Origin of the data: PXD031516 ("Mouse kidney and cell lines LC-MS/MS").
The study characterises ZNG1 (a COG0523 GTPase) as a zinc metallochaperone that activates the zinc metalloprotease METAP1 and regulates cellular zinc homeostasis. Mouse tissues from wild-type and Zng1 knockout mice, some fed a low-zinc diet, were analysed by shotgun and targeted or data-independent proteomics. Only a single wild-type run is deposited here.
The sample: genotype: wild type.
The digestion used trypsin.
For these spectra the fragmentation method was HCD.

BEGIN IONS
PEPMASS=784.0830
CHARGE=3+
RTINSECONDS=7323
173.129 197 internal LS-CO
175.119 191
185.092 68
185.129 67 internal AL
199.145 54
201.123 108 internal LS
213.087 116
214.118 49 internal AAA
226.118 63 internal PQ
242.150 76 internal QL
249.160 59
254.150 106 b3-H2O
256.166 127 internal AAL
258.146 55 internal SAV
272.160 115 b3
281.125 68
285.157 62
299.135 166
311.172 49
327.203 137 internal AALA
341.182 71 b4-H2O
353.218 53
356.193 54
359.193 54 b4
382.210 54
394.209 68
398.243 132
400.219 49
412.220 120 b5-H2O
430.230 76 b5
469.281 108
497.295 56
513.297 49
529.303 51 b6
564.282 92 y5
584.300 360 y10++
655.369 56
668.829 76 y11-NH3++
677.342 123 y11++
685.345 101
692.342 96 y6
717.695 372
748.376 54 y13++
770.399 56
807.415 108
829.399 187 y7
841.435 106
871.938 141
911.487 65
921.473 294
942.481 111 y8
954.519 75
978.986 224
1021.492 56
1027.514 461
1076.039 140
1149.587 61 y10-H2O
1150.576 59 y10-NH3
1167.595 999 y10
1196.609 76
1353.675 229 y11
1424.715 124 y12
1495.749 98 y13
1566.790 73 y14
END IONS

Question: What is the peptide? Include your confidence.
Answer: SALSAVAALAAAWPQLHQGC(cam)SLK (confidence 99%)

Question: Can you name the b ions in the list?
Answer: b3, b4, b5 and b6.